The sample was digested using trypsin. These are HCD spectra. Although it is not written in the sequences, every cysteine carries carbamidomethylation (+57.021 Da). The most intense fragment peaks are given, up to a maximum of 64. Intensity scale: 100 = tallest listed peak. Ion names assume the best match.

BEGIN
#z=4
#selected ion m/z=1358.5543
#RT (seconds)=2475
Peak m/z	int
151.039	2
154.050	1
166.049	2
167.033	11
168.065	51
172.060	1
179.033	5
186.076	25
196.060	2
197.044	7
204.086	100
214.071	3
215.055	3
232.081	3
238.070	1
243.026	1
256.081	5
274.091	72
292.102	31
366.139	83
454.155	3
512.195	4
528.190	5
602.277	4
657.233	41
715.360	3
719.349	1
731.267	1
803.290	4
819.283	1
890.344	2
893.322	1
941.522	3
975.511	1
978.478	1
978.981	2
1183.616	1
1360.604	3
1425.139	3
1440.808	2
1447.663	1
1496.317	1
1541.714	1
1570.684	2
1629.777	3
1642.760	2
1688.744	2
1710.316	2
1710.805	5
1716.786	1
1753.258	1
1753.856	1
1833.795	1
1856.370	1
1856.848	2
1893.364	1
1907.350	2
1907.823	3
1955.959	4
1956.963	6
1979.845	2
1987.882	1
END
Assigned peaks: none
Likeliest peptide: not identified
Measured neutral mass: 5430.188 Da